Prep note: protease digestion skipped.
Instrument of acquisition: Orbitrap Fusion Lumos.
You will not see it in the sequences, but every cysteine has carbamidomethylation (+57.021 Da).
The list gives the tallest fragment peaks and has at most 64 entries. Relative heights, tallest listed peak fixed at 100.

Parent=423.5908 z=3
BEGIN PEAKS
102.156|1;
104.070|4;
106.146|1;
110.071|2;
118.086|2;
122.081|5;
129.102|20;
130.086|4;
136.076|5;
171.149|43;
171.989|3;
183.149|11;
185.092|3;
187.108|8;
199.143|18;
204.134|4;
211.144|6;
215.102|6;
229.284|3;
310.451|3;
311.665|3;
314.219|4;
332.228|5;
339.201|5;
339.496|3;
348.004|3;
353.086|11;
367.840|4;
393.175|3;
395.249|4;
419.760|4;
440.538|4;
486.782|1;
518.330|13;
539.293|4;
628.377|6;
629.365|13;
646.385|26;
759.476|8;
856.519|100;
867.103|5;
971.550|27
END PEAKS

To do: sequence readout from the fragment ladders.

With m/z 423.5908 and charge 3+, the precursor has a neutral mass of 1267.751 Da.

Starting from water plus a proton (19.018), the y series reads from the C-terminus:
y2 204.134: +185.116 = a gap that may be G + K (this step gives no order)
y3 332.228: +128.094 = K
y5 518.330: +186.102 = a gap that may be S + V (this step gives no order)
y6 646.385: +128.055 = Q
y7 759.476: +113.091 = L/I
y8 856.519: +97.043 = P
y9 971.550: +115.031 = D
Whole peptide (MH+) minus the last y ion: 297.21 = a gap that this step does not resolve

The steps fix (297.21 Da)DPLQ(186.102 Da)K(185.116 Da), where a mass stands for residues that they leave open. Mass does not tell L from I, so L stands for either.

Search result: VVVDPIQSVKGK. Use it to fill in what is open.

VVV weighs 297.205, for the gap of 297.21.
SV weighs 186.100, for the gap of 186.102.
GK weighs 185.116, for the gap of 185.116.
Its calculated mass is 1267.750 Da, and the precursor gives 1267.751.

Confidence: 99%
Fragment ions:
ion	m/z
y1-H2O	129.102
y1-NH3	130.086
a2	171.149
int. PI-CO	183.149
y2-NH3	187.108
b2	199.143
y2	204.134
int. PI	211.144
int. VD	215.102
y3-H2O	314.219
y3	332.228
int. PIQ	339.201
y8-H2O(2+)	419.760
y5	518.330
y6-H2O	628.377
y6-NH3	629.365
y6	646.385
y7	759.476
y8	856.519
y9	971.550